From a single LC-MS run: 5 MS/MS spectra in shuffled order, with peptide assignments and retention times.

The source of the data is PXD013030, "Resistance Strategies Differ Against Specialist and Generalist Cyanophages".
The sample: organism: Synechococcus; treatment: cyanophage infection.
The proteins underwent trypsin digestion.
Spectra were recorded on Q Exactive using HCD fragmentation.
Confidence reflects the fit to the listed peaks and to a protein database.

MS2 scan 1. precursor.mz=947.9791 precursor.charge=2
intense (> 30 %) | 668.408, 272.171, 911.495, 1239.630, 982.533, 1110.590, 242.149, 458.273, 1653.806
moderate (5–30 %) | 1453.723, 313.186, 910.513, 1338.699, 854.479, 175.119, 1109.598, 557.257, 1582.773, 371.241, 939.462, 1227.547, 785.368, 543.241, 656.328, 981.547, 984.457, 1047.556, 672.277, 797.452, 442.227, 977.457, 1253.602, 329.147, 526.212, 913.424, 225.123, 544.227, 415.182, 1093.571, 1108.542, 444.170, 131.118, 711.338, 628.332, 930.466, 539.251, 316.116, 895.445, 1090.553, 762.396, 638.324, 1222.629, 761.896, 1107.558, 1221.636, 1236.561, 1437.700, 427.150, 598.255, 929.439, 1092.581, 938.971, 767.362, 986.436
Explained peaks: y(1) at 175.119; b(2)-NH3 at 225.123; b(2) at 242.149; y(2) at 272.171; b(3) at 313.186; int. AED at 316.116; int. QAE at 329.147; y(3) at 371.241; int. AEDV at 415.182; b(4) at 442.227; int. QAED at 444.170; y(4) at 458.273; b(5)-H2O at 539.251; b(5) at 557.257; a(6) at 628.332; b(6) at 656.328; y(6) at 668.408; b(7)-H2O at 767.362; b(7) at 785.368; y(7) at 797.452; y(8) at 854.479; y(9) at 911.495; b(8) at 913.424; precursor-H2O++ at 938.971; precursor-NH3++ at 939.462; y(10) at 982.533; b(9) at 984.457; y(11)-H2O at 1092.581; y(11)-NH3 at 1093.571; y(11) at 1110.590; b(12) at 1227.547; y(12) at 1239.630; y(13) at 1338.699; y(14) at 1453.723; y(15) at 1582.773; y(16) at 1653.806
Peptide call: IQAEDVEQAGGQ(deam)PISVPR
Posterior probability: 99%
Alternative assignments: none
Elution time: 124.1 minutes

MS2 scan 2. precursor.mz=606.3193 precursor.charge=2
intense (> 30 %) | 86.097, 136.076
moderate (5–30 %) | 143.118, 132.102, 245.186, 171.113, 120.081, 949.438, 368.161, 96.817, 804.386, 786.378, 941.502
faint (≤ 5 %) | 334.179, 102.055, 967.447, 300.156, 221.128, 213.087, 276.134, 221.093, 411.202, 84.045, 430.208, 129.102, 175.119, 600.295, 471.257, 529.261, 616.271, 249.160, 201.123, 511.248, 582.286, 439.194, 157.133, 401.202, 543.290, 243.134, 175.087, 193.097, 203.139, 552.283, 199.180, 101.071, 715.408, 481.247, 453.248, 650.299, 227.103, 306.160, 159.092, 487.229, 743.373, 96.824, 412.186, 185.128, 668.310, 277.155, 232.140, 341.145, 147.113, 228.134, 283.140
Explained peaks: imm E-H2O at 84.045; imm L/I at 86.097; imm E at 102.055; imm F at 120.081; y(1) at 132.102; imm Y at 136.076; a(2) at 143.118; b(2) at 171.113; int. GY-CO at 193.097; int. GY at 221.093; int. LE at 243.134; y(2) at 245.186; int. YL-CO at 249.160; int. AFG at 276.134; int. YL at 277.155; b(3) at 300.156; int. FGY at 368.161; b(4) at 401.202; int. AFGY at 439.194; int. FGYL at 481.247; b(6)-H2O at 511.248; b(6) at 529.261; b(7)-H2O at 582.286; b(7) at 600.295; b(9)-H2O at 786.378; b(9) at 804.386; b(10)-H2O at 949.438; b(10) at 967.447
Peptide call: GLETGAAFGYLL
Posterior probability: 99%
Alternative assignments: none
Elution time: 213.1 minutes

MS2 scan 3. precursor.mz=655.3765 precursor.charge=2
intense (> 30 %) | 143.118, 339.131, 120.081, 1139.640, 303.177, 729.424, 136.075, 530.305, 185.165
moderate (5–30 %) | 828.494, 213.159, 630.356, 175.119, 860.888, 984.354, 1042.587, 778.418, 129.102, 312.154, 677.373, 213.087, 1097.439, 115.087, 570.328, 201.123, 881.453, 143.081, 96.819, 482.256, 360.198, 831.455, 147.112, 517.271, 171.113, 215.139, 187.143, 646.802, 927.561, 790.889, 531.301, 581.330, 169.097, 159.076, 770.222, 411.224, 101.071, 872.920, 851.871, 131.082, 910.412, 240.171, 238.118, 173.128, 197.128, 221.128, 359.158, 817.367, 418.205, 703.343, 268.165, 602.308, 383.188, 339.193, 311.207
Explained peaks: imm Q at 101.071; a(1) at 143.118; b(1) at 171.113; y(1) at 175.119; a(2) at 240.171; b(2) at 268.165; y(2) at 303.177; int. PDV at 312.154; b(3) at 383.188; int. PDVV at 411.224; y(3) at 418.205; b(4) at 482.256; y(4) at 517.271; y(10)++ at 570.328; b(5) at 581.330; y(5) at 630.356; y(6) at 729.424; y(7) at 828.494; y(8) at 927.561; y(9) at 1042.587; y(10) at 1139.640
Peptide call: (cam)-LPDVVVLVDQR
Posterior probability: 90%
Alternative assignments: none
Elution time: 166.0 minutes

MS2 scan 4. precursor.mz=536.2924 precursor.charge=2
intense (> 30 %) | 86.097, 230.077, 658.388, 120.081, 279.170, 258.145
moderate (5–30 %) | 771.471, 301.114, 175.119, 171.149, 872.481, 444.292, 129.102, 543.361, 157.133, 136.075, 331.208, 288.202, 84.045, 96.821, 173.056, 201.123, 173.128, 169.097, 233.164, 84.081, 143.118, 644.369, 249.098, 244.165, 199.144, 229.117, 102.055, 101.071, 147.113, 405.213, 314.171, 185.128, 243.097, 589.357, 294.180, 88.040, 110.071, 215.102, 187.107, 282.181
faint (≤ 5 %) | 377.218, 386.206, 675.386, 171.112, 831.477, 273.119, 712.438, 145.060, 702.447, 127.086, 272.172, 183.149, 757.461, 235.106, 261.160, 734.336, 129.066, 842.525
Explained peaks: imm L/I at 86.097; a(1) at 88.040; int. GA-CO at 101.071; int. GA at 129.066; int. LG-CO at 143.118; a(2) at 145.060; int. AL-CO at 157.133; int. LG at 171.112; b(2) at 173.056; y(1) at 175.119; int. AL at 185.128; int. DV-CO at 187.107; int. LD-CO at 201.123; int. DV at 215.102; int. LD at 229.117; b(3) at 230.077; a(4) at 273.119; b(4) at 301.114; y(3) at 331.208; y(4) at 444.292; y(5) at 543.361; y(6) at 658.388; y(7) at 771.471
Peptide call: DGGALDVLGVR
Posterior probability: 99%
Alternative assignments: none
Elution time: 144.3 minutes

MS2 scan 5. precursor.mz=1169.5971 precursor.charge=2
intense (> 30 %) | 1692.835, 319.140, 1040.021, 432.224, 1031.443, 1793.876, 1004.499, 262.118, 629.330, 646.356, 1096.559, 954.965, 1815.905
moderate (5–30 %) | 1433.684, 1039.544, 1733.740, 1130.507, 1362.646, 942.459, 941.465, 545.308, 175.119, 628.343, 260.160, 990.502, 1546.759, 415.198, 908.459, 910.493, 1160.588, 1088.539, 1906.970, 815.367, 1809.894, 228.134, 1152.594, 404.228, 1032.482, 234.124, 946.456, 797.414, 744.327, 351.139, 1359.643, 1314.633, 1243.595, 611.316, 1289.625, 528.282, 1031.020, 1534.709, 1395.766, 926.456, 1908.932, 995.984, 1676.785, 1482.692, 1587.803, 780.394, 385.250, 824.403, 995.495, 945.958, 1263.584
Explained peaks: int. GVA at 228.134; a(2) at 234.124; y(2) at 260.160; b(2) at 262.118; b(3) at 319.140; a(4) at 404.228; b(4)-NH3 at 415.198; b(4) at 432.224; b(5)-NH3 at 528.282; b(5) at 545.308; b(6)-H2O at 628.343; b(6)-NH3 at 629.330; b(6) at 646.356; b(16)++ at 926.456; b(17)-H2O++ at 945.958; b(17)-NH3++ at 946.456; b(17)++ at 954.965; b(18)-H2O++ at 995.495; b(18)-NH3++ at 995.984; b(18)++ at 1004.499; b(19)-H2O++ at 1031.020; b(19)++ at 1040.021; y(10) at 1088.539; b(20)++ at 1096.559; precursor-H2O++ at 1160.588; y(13) at 1482.692; b(14) at 1587.803; y(15) at 1692.835; y(16) at 1793.876; y(17) at 1906.970; b(17) at 1908.932
Peptide call: NFGLLTPIEQHHAETYGVALQ
Posterior probability: 99%
Alternative assignments: none
Elution time: 178.5 minutes